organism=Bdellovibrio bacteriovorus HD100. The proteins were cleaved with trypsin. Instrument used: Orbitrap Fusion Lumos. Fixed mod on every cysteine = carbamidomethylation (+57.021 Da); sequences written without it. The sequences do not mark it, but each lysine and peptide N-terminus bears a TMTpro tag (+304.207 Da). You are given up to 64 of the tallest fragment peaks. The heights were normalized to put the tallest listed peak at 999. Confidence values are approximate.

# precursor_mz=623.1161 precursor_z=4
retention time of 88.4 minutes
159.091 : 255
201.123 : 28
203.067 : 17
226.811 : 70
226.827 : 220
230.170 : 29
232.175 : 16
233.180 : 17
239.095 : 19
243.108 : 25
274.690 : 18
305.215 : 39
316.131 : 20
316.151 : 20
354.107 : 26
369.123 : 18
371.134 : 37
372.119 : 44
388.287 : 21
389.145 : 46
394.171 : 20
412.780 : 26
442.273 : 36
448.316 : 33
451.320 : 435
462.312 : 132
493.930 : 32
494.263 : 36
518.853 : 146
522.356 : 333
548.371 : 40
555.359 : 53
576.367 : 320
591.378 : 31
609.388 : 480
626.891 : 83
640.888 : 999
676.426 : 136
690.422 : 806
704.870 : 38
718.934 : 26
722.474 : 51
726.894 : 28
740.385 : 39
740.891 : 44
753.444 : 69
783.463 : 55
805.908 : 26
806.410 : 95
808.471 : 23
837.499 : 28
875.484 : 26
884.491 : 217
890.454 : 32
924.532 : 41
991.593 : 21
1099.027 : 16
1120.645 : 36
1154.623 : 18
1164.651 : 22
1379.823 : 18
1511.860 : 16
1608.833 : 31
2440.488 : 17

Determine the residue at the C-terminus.
Residue: lysine (K).

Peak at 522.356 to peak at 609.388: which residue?
Peak-to-peak difference 87.032; matches serine (S), residue mass 87.032.

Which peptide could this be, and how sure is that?
KSVIDEVWSDLSAK (prob. 99%)

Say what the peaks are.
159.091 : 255 imm(W)
201.123 : 28 int LS
203.067 : 17 int SD
226.811 : 70 ?
226.827 : 220 ?
230.170 : 29 ?
232.175 : 16 ?
233.180 : 17 ?
239.095 : 19 ?
243.108 : 25 ?
274.690 : 18 ?
305.215 : 39 whole tag
316.131 : 20 ?
316.151 : 20 int SDL
354.107 : 26 ?
369.123 : 18 ?
371.134 : 37 int WSD-H2O
372.119 : 44 ?
388.287 : 21 ?
389.145 : 46 int WSD
394.171 : 20 ?
412.780 : 26 b(2)(2+)
442.273 : 36 ?
448.316 : 33 ?
451.320 : 435 y(1)
462.312 : 132 b(3)(2+)
493.930 : 32 ?
494.263 : 36 ?
518.853 : 146 b(4)(2+)
522.356 : 333 y(2)
548.371 : 40 ?
555.359 : 53 ?
576.367 : 320 b(5)(2+)
591.378 : 31 y(3)-H2O
609.388 : 480 y(3)
626.891 : 83 ?
640.888 : 999 b(6)(2+)
676.426 : 136 ?
690.422 : 806 b(7)(2+)
704.870 : 38 ?
718.934 : 26 ?
722.474 : 51 y(4)
726.894 : 28 ?
740.385 : 39 ?
740.891 : 44 ?
753.444 : 69 ?
783.463 : 55 b(8)(2+)
805.908 : 26 ?
806.410 : 95 ?
808.471 : 23 ?
837.499 : 28 y(5)
875.484 : 26 b(10)-H2O(2+)
884.491 : 217 b(10)(2+)
890.454 : 32 ?
924.532 : 41 y(6)
991.593 : 21 ?
1099.027 : 16 ?
1120.645 : 36 ?
1154.623 : 18 ?
1164.651 : 22 ?
1379.823 : 18 ?
1511.860 : 16 ?
1608.833 : 31 ?
2440.488 : 17 ?